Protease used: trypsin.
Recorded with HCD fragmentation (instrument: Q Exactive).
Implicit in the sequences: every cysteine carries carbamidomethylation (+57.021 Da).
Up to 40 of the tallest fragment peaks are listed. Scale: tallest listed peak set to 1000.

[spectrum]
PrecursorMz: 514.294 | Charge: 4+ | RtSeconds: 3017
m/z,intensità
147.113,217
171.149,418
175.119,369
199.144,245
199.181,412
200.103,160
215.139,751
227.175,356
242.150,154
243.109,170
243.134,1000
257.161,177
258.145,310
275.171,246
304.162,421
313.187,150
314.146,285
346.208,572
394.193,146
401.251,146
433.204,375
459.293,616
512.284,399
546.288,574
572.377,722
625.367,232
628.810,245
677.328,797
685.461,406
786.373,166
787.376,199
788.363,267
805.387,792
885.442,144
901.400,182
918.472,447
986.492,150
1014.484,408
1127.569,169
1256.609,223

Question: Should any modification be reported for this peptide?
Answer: No, none.

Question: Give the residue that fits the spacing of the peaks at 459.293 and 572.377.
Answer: Subtraction gives 113.084, which matches the residue mass of leucine or isoleucine (L/I) (113.084).

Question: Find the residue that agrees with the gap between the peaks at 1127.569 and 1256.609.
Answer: Difference 129.040, in line with glutamate (E) (residue mass 129.043).

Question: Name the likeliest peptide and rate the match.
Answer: {"IELDSGRVEQELILLAQK": "almost certain, 99%"}

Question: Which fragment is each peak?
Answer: y1 147.11, y2 275.17, y3 346.21, y4 459.29, y5 572.38, y6 685.46, b2 243.13, b10 1127.57, b11 1256.61, b11++ 628.81, y2-H2O 257.16, y2-NH3 258.15, a2 215.14, internal-LAQ 313.19
Likely interfering peptide: VVANQIIQMLEER (3+, m/z 514.95): y1 175.12, b2 199.14, y2 304.16, y3 433.20, b5 512.28, y4 546.29, b6 625.37, y5 677.33, y6 805.39, y7 918.47